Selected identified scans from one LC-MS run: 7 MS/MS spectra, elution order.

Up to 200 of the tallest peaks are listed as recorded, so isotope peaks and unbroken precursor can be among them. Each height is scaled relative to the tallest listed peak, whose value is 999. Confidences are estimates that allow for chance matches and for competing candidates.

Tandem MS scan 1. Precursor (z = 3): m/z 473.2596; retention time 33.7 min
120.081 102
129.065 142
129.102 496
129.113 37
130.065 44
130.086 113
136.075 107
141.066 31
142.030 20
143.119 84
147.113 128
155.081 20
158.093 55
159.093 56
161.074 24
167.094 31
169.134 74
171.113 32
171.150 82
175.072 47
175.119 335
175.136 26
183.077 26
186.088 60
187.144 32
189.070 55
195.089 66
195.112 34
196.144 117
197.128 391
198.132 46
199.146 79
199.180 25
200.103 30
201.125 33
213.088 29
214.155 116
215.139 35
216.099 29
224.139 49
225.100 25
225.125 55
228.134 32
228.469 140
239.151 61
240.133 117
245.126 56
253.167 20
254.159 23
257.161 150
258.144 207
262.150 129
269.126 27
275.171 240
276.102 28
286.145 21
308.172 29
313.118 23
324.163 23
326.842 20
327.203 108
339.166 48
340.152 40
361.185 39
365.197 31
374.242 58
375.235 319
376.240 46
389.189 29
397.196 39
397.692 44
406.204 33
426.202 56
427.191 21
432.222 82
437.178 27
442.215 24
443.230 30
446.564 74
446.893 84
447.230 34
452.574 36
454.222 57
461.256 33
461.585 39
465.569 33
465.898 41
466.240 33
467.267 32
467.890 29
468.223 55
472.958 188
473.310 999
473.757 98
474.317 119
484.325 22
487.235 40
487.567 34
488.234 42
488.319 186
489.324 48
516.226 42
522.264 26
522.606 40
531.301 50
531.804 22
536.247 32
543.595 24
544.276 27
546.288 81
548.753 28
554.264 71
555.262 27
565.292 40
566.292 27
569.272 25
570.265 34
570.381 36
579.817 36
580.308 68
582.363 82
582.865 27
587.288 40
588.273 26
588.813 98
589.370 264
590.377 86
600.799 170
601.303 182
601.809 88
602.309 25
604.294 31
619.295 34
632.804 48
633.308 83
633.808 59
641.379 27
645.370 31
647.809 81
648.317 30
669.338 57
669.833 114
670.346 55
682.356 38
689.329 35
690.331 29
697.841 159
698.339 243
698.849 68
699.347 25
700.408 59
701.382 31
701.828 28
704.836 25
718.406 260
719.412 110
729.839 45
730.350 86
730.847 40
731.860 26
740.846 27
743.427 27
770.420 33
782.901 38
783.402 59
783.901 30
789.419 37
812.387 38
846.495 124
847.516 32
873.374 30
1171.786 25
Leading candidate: QIDSQKETLLSR
Estimated confidence: near certain
Intensity explained: 24%; Taxon: Homo sapiens
Peak assignments:
129.11  immonium R
158.09  y_1-NH3
175.12  y_1
214.16  a_2
224.14  b_2-H2O
225.13  b_2-NH3
245.13  y_2-NH3
262.15  y_2
339.17  b_3-H2O
340.15  b_3-NH3
375.24  y_3
376.24  y_3 isotope
406.20  b_7-H2O(2+)
426.20  b_4-H2O
488.32  y_4
489.32  y_4 isotope
522.26  b_9(2+)
531.30  y_9(2+)
531.80  y_9(2+) isotope
554.26  b_5-H2O
555.26  b_5-H2O isotope
579.82  y_10-H2O(2+)
580.31  y_10-NH3(2+)
588.81  y_10(2+)
589.37  y_5
590.38  y_5 isotope
682.36  b_6-H2O
700.41  y_6-H2O
701.38  y_6-NH3
718.41  y_6
719.41  y_6 isotope
812.39  b_7-NH3
846.50  y_7

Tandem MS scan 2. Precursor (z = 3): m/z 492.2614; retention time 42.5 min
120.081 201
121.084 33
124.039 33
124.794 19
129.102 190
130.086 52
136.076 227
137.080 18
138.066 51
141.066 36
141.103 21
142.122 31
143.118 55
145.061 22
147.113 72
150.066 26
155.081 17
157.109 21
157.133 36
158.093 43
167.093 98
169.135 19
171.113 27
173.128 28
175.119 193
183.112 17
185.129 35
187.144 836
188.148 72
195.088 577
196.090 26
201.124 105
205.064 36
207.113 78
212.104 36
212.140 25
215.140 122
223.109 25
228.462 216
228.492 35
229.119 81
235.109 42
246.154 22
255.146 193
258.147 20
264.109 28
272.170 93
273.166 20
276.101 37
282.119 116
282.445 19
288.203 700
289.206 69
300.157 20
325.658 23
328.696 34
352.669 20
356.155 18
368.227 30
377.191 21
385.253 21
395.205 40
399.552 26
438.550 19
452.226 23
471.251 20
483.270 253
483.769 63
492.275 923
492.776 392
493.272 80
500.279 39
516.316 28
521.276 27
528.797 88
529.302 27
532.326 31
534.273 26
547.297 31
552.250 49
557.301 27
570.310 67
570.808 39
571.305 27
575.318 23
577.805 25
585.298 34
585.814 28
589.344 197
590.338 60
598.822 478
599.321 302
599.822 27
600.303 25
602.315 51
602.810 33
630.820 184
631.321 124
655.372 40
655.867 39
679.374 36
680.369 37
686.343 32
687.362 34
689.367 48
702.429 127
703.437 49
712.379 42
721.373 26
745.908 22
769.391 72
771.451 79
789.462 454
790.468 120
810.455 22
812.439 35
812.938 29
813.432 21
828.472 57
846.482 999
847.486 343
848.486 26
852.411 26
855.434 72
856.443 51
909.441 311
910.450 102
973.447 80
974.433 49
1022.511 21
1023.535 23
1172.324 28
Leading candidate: TLGM[Oxidation]AISERPDLR
Estimated confidence: near certain
Intensity explained: 29%; Taxon: Homo sapiens
Peak assignments:
157.11  y_1-H2O
158.09  y_1-NH3
175.12  y_1
187.14  a_2
188.15  a_2 isotope
215.14  b_2
276.10  internal GM[Oxidation]A
288.20  y_2
289.21  y_2 isotope
328.70  y_5(2+)
500.28  y_4
528.80  y_9(2+)
529.30  y_9(2+) isotope
570.31  y_10-CH4SO(2+)
570.81  y_10-CH4SO(2+) isotope
571.31  y_10-CH4SO(2+) 2nd isotope
585.30  b_6-H2O
598.82  y_11-CH4SO(2+)
599.32  y_11-CH4SO(2+) isotope
599.82  y_11-CH4SO(2+) 2nd isotope
602.32  y_10(2+)
630.82  y_11(2+)
631.32  y_11(2+) isotope
687.36  y_12(2+)
855.43  y_7-NH3
856.44  y_7-NH3 isotope
Likely also present: HGSLGFLPR (2+), giving b_2 195.09, y_2 272.17, b_3 282.12, y_3 385.25, b_4 395.21, b_5 452.23, y_4 532.33, y_5 589.34, y_6 702.43, b_7 712.38, y_7 789.46, y_8 846.48

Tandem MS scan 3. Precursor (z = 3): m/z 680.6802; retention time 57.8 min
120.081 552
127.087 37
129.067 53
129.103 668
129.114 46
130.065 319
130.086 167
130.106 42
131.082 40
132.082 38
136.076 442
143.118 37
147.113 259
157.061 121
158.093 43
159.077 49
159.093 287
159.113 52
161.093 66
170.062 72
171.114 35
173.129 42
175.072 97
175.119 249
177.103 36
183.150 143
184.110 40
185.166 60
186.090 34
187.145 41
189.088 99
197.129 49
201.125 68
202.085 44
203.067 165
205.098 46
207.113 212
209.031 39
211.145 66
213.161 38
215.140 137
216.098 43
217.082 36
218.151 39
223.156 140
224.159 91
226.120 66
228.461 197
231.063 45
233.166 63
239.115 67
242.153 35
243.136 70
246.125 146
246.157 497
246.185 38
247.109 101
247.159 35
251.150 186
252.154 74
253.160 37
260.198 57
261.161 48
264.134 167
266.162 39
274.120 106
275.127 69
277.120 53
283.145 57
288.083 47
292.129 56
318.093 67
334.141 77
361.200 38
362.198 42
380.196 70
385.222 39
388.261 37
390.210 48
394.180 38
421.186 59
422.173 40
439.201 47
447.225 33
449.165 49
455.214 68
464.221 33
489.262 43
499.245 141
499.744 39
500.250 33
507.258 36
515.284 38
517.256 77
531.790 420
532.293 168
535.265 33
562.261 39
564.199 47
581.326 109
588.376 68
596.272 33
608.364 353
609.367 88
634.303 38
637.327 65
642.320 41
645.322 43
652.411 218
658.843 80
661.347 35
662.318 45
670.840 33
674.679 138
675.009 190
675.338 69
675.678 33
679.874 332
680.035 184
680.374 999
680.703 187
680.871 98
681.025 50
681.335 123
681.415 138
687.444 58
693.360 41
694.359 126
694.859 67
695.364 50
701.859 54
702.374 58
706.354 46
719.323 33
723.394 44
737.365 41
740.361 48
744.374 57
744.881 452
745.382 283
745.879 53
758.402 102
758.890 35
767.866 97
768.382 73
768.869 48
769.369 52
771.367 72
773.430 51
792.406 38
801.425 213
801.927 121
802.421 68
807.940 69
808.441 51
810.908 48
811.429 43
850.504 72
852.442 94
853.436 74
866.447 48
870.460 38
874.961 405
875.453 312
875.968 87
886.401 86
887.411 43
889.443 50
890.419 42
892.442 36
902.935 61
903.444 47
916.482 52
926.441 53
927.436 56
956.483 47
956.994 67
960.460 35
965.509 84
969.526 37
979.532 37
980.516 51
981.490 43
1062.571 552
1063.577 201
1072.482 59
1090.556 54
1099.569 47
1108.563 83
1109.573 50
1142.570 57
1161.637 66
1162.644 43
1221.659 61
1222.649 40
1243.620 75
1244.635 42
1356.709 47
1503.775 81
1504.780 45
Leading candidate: QYFITAGLRDTHIYDAR
Estimated confidence: near certain
Intensity explained: 25%; Taxon: Homo sapiens
Peak assignments:
120.08  immonium F
129.11  immonium R
136.08  immonium Y
158.09  y_1-NH3
175.12  y_1
242.15  internal AGL
246.16  y_2
247.16  y_2 isotope
264.13  a_2
274.12  b_2-H2O
292.13  b_2
385.22  internal LRD
421.19  b_3-H2O
422.17  b_3-NH3
439.20  b_3
637.33  y_5
658.84  y_11(2+)
674.68  precursor-H2O(3+)
675.01  precursor-NH3(3+)
675.34  precursor-NH3(3+) isotope
675.68  precursor-NH3(3+) 2nd isotope
693.36  b_12-H2O(2+)
694.36  y_12(2+)
694.86  y_12(2+) isotope
695.36  y_12(2+) 2nd isotope
706.35  b_6-H2O
744.88  y_13(2+)
745.38  y_13(2+) isotope
745.88  y_13(2+) 2nd isotope
758.89  b_13(2+)
801.43  y_14(2+)
801.93  y_14(2+) isotope
866.45  y_15-NH3(2+)
874.96  y_15(2+)
889.44  b_15-NH3(2+)
956.48  y_16(2+)
Likely also present: SDDDGFEIVPIEDPAKHR (3+), giving b_2 203.07, b_3 318.09, y_5 608.36, y_6 723.39, y_9 1062.57, y_10 1161.64

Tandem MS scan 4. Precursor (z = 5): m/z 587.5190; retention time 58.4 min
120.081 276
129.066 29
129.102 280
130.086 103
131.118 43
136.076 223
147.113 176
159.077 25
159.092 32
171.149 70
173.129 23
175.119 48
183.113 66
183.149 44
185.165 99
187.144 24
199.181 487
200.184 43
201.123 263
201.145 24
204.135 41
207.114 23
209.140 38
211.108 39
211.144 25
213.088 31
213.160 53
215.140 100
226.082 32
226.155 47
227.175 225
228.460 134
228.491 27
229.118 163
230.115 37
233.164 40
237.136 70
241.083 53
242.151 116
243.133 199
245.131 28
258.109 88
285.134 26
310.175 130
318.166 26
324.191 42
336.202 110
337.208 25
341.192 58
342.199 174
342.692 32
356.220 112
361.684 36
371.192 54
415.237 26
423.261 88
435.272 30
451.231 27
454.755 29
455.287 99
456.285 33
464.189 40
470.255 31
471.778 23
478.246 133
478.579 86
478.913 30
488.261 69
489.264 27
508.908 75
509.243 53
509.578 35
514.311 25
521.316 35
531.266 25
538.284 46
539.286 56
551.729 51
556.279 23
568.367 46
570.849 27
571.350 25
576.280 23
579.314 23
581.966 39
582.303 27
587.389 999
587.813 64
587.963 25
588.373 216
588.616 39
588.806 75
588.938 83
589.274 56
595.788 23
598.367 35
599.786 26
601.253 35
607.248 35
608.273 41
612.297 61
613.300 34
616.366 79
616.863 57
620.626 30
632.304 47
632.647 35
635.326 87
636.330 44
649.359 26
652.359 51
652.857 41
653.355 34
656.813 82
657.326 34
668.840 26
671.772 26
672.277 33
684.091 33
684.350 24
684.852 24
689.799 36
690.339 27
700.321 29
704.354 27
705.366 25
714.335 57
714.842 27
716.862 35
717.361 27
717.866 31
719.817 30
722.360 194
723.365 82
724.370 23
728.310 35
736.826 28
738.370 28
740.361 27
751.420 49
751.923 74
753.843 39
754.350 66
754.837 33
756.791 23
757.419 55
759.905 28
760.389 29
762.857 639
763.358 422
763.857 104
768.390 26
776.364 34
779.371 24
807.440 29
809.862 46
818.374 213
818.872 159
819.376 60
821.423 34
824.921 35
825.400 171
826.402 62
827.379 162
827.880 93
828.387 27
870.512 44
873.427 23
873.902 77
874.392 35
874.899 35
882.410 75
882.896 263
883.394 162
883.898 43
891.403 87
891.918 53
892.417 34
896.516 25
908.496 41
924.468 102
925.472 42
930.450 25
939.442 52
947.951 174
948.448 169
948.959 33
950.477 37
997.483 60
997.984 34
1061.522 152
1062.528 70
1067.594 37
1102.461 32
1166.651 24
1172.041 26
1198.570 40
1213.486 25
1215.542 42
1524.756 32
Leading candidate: VVHVVDKHILVFDPKQEEVSFFHGK
Estimated confidence: very likely
Intensity explained: 17%; Taxon: Homo sapiens
Peak assignments:
120.08  immonium F
129.10  y_1-H2O
130.09  y_1-NH3
147.11  y_1
171.15  a_2
204.14  y_2
318.17  y_5(2+)
336.20  b_3
337.21  b_3 isotope
341.19  y_3
361.68  y_6(2+)
435.27  b_4
478.25  y_12(3+)
478.58  y_12(3+) isotope
478.91  y_12(3+) 2nd isotope
488.26  y_4
489.26  y_4 isotope
514.31  b_9(2+)
570.85  b_10(2+)
571.35  b_10(2+) isotope
635.33  y_5
636.33  y_5 isotope
649.36  b_6
704.35  y_6-H2O
716.86  y_12(2+)
717.36  y_12(2+) isotope
717.87  y_12(2+) 2nd isotope
722.36  y_6
723.37  y_6 isotope
724.37  y_6 2nd isotope
751.42  b_13(2+)
751.92  b_13(2+) isotope
821.42  y_7
896.52  b_8-H2O
950.48  y_8

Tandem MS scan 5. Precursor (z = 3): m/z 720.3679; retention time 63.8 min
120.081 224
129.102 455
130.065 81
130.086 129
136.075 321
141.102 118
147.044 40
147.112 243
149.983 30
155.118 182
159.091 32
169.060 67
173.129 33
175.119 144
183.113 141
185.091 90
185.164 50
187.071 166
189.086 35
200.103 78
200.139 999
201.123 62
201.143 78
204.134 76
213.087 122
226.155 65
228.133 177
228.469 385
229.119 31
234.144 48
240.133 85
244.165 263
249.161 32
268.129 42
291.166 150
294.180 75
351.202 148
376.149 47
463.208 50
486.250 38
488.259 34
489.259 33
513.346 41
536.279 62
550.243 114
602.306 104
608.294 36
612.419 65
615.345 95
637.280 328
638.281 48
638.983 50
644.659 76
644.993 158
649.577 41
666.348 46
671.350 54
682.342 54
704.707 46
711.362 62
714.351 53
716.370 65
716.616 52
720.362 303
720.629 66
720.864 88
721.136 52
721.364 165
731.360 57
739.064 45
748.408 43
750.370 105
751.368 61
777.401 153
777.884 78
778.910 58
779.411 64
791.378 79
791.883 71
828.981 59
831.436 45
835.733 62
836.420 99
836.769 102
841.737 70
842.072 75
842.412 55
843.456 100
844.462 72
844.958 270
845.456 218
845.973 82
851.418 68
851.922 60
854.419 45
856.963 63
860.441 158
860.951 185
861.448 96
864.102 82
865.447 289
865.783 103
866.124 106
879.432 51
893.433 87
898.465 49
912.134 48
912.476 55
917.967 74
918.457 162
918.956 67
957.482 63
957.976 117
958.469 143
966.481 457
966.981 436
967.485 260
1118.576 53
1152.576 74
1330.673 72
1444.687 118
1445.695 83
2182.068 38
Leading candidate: NIPDYLNDRTILENHFGK
Estimated confidence: near certain
Intensity explained: 41%; Taxon: Homo sapiens
Peak assignments:
120.08  immonium F
129.10  y_1-H2O
130.09  y_1-NH3
136.08  immonium Y
147.11  y_1
200.14  a_2
201.14  a_2 isotope
204.13  y_2
228.13  b_2
351.20  y_3
376.15  internal PDY
488.26  y_4
602.31  y_5
644.66  y_16(3+)
644.99  y_16(3+) isotope
714.35  precursor-H2O(3+)
716.37  b_6
720.36  precursor(3+)
731.36  y_6
778.91  y_13(2+)
779.41  b_13(2+)
836.42  b_14(2+)
860.44  y_14(2+)
917.97  y_15(2+)
957.48  y_16-H2O(2+)
957.98  y_16-NH3(2+)
958.47  y_16-NH3(2+) isotope
966.48  y_16(2+)
966.98  y_16(2+) isotope
967.49  y_16(2+) 2nd isotope

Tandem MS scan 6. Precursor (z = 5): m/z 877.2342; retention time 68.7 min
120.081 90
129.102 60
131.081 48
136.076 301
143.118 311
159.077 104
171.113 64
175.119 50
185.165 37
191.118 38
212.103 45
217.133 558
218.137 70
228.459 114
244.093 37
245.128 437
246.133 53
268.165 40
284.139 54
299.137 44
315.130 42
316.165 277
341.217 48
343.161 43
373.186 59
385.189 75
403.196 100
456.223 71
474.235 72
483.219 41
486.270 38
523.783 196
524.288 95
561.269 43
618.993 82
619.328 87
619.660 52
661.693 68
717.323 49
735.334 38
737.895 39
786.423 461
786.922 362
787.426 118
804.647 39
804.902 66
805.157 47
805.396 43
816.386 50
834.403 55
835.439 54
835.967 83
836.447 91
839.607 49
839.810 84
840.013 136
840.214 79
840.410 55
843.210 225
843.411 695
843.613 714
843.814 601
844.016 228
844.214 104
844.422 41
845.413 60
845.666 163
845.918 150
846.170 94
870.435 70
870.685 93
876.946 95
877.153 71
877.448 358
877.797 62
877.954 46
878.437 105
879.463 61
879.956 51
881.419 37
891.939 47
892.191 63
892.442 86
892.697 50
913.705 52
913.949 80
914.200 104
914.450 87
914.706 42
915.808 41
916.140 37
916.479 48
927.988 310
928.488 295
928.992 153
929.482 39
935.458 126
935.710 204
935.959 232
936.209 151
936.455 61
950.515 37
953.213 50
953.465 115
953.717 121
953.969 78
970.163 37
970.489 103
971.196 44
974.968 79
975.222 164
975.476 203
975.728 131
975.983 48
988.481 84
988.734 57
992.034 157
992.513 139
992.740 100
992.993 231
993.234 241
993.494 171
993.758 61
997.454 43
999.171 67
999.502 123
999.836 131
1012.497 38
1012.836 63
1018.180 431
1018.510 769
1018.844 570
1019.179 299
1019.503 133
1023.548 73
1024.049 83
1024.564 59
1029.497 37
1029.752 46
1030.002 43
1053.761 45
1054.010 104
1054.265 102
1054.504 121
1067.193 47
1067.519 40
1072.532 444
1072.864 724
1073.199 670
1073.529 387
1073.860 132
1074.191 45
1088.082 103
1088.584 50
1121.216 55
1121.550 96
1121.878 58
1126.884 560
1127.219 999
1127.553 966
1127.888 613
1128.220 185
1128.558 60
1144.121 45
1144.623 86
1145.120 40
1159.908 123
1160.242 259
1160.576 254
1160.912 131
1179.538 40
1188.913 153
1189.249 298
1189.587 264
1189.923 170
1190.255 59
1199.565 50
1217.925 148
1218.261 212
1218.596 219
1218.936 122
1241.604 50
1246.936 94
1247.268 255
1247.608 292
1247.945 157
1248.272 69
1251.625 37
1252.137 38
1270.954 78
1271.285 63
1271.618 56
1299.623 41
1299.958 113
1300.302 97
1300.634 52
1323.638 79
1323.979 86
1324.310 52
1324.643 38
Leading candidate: GIPFASASSSVYYGSYSRPYGSDKPWPSLLDKEREESLR
Estimated confidence: very likely
Intensity explained: 61%; Taxon: Homo sapiens
Peak assignments:
120.08  immonium F
136.08  immonium Y
143.12  a_2
171.11  b_2
175.12  y_1
268.17  b_3
316.17  internal PFA
403.20  internal PFAS
474.24  internal PFASA
486.27  b_5
523.78  y_8(2+)
524.29  y_8(2+) isotope
561.27  internal PFASAS
618.99  y_15(3+)
619.33  y_15(3+) isotope
619.66  y_15(3+) 2nd isotope
661.69  y_16(3+)
737.90  y_12(2+)
786.42  y_13(2+)
786.92  y_13(2+) isotope
787.43  y_13(2+) 2nd isotope
843.21  y_37(5+)
843.41  y_37(5+) isotope
843.61  y_37(5+) 2nd isotope
843.81  y_37(5+) 3rd isotope
879.46  y_14(2+)
915.81  y_23(3+)
916.14  y_23(3+) isotope
916.48  y_23(3+) 2nd isotope
927.99  y_15(2+)
928.49  y_15(2+) isotope
928.99  y_15(2+) 2nd isotope
970.16  y_24(3+)
992.03  y_16(2+)
999.17  y_25(3+)
999.50  y_25(3+) isotope
999.84  y_25(3+) 2nd isotope
1018.18  y_26(3+)
1018.51  y_26(3+) isotope
1018.84  y_26(3+) 2nd isotope
1019.18  y_26(3+) 3rd isotope
1072.53  y_27(3+)
1072.86  y_27(3+) isotope
1073.20  y_27(3+) 2nd isotope
1073.53  y_27(3+) 3rd isotope
1126.88  y_28(3+)
1127.22  y_28(3+) isotope
1127.55  y_28(3+) 2nd isotope
1127.89  y_28(3+) 3rd isotope
1159.91  y_29(3+)
1160.24  y_29(3+) isotope
1160.58  y_29(3+) 2nd isotope
1160.91  y_29(3+) 3rd isotope
1188.91  y_30(3+)
1189.25  y_30(3+) isotope
1189.59  y_30(3+) 2nd isotope
1189.92  y_30(3+) 3rd isotope
1217.93  y_31(3+)
1218.26  y_31(3+) isotope
1218.60  y_31(3+) 2nd isotope
1218.94  y_31(3+) 3rd isotope
1246.94  y_32(3+)
1247.27  y_32(3+) isotope
1247.61  y_32(3+) 2nd isotope
1247.95  y_32(3+) 3rd isotope
1251.63  y_21(2+)
1252.14  y_21(2+) isotope
1299.62  y_34(3+)
1299.96  y_34(3+) isotope
1300.30  y_34(3+) 2nd isotope
1300.63  y_34(3+) 3rd isotope

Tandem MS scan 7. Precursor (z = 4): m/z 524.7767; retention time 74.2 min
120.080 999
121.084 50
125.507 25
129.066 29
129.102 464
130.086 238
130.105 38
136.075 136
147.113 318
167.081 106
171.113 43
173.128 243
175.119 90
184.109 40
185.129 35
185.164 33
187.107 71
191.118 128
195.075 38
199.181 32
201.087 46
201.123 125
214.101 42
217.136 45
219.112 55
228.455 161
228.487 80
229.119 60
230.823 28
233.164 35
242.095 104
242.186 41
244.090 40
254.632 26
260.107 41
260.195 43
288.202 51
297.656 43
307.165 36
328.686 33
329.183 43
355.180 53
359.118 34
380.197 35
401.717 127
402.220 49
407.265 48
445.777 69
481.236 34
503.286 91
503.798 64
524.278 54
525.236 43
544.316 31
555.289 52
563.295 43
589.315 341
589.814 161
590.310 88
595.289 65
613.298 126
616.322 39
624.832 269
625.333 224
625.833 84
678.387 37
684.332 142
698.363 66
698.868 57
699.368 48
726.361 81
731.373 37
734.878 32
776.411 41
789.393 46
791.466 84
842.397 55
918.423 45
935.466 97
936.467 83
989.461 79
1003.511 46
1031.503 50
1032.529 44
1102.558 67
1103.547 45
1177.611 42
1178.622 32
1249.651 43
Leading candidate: QMIKEAFAGDDVIRDFLK
Estimated confidence: near certain
Intensity explained: 61%
Peak assignments:
120.08  immonium F
121.08  immonium F isotope
129.07  internal AG
129.10  y_1-H2O
130.09  y_1-NH3
130.11  y_1-H2O isotope
147.11  y_1
191.12  internal AF-CO
201.09  internal EA
219.11  internal AF
242.10  b_2-H2O
242.19  y_2-H2O
244.09  internal AGD
260.11  b_2
260.20  y_2
329.18  internal KEA
355.18  b_3-H2O
359.12  internal AGDD
407.27  y_3
445.78  y_7(2+)
503.29  y_8(2+)
589.32  y_10(2+)
589.81  y_10(2+) isotope
590.31  y_10(2+) 2nd isotope
613.30  b_5-NH3
616.32  y_11-NH3(2+)
624.83  y_11(2+)
625.33  y_11(2+) isotope
625.83  y_11(2+) 2nd isotope
678.39  y_5
684.33  b_6-NH3
698.36  y_12(2+)
698.87  y_12(2+) isotope
699.37  precursor(3+)
789.39  y_14-H2O(2+)
791.47  y_6
1177.61  y_10
1178.62  y_10 isotope

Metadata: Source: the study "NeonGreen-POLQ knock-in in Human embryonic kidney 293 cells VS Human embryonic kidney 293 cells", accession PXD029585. Taxon: Homo sapiens. The digesting enzyme was trypsin. The spectra come from Orbitrap Exploris 480, and fragmentation was by HCD.